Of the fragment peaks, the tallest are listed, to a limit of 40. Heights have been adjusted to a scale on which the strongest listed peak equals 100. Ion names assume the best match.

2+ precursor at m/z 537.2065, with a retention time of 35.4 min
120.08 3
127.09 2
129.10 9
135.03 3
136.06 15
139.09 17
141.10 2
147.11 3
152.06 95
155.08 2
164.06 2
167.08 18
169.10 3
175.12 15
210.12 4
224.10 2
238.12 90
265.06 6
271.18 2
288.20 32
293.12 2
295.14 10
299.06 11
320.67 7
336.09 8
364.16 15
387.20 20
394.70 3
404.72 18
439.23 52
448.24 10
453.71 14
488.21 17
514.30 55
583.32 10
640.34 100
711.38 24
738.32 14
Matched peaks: y1 +R = 175.12, y2 +L = 288.20, y4 +PE = 514.30, y6 +GS[+79.9663] = 738.32, y8++ +PA = 453.71, b2 +S[+79.9663]P = 265.06, b3 +A = 336.09, y2-NH3 = 271.18, y5-H3PO4 = 583.32, y6-H3PO4 = 640.34, y6-H3PO4++ = 320.67, y7-H3PO4 = 711.38, y8-H3PO4++ = 404.72, b2-H3PO4 = 167.08, b3-H3PO4 = 238.12, b4-H3PO4 = 295.14, prec-H3PO4++ = 488.21, internal-PA-CO = 141.10, internal-PA = 169.10
Potential peptides:
  S[+79.9663]PAGS[+79.9663]PELR (0.99)
Mods: phosphorylation on S1 and phosphorylation on S5
Formula: C38H66N12O20P2
Explained intensity: 62%
Source protein: Chromosome alignment-maintaining phosphoprotein 1 (CHAMP1, Q96JM3)
Location: 432-440
Species: Homo sapiens
Order not fixed by the main ion series: G4-S5, P6-E7

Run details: Source species: Homo sapiens. Conditions of this sample: material: cancer cell line. The enzyme used for digestion was trypsin. Data were collected on Q Exactive Plus.